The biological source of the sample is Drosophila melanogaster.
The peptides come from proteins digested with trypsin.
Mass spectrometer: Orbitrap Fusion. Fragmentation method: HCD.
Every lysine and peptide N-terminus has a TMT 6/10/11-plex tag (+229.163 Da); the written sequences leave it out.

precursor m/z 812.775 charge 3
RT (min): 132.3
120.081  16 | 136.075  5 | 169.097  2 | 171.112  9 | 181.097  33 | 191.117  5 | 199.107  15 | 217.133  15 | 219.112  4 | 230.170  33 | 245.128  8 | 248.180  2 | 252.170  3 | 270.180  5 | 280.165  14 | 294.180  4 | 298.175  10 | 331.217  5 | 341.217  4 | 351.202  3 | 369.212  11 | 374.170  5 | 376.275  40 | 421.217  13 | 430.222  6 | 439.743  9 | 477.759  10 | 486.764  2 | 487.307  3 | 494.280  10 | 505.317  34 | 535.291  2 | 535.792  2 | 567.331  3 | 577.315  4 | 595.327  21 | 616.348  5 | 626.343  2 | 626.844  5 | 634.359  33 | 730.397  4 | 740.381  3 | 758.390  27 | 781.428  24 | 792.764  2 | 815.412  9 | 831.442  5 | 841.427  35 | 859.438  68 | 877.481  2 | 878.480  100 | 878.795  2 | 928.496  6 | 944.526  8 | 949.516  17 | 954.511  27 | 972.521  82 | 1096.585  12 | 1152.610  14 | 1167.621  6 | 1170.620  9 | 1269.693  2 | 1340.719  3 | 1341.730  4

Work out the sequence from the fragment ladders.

In neutral form, the 3+ precursor at m/z 812.775 has a mass of 2435.303 Da.

Beginning at water plus a proton (19.018), read the y ions from the C-terminus:
y1 376.275: +357.257 = K(+229.16)
y2 505.317: +129.042 = E
y3 634.359: +129.042 = E
y4 781.428: +147.069 = F
y5 878.480: +97.052 = P
y6 949.516: +71.036 = A
y7 1096.585: +147.069 = F
y8 1167.621: +71.036 = A
Gap between the last y ion and the whole peptide (MH+): 1268.69 = a gap of unknown composition

b ladder, read from the N-terminal end, beginning with a proton (1.007):
b1 331.217: +330.210 = T with the terminal +229.16
b2 494.280: +163.063 = Y
b3 595.327: +101.047 = T
b4 758.390: +163.063 = Y
b5 859.438: +101.048 = T
b6 972.521: +113.083 = L/I
b8 1170.620: +198.099 = possibly P + T (order not shown)
b9 1269.693: +99.073 = V
b10 1340.719: +71.026 = A

What the steps support is TYTYTL[198.099 Da]VAFAPFEEK; they leave the rest open. L stands for leucine or isoleucine, which have the same mass.

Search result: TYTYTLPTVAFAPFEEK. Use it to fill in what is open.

198.099 Da is PT, whose residues add up to 198.100.
The whole peptide comes to 2435.303 Da, against 2435.303 measured.

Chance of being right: 0.99
Matched peaks:
120.081 → immonium F
136.075 → immonium Y
169.097 → int(AP)
171.112 → int(VA)
181.097 → int(PT-H2O)
191.117 → int(AF-CO)
199.107 → int(PT)
217.133 → int(PF-CO)
219.112 → int(AF)
230.170 → cleaved tag
245.128 → int(PF)
280.165 → int(PTV-H2O)
298.175 → int(PTV)
331.217 → b1
369.212 → int(PTVA)
374.170 → int(PFE)
376.275 → y1
439.743 → y5 2+
487.307 → y2-H2O
494.280 → b2
505.317 → y2
567.331 → a3
577.315 → b3-H2O
595.327 → b3
616.348 → y3-H2O
634.359 → y3
730.397 → a4
740.381 → b4-H2O
758.390 → b4
781.428 → y4
831.442 → a5
841.427 → b5-H2O
859.438 → b5
878.480 → y5
944.526 → a6
949.516 → y6
954.511 → b6-H2O
972.521 → b6
1096.585 → y7
1152.610 → b8-H2O
1167.621 → y8
1170.620 → b8
1269.693 → b9
1340.719 → b10
1341.730 → b10 13C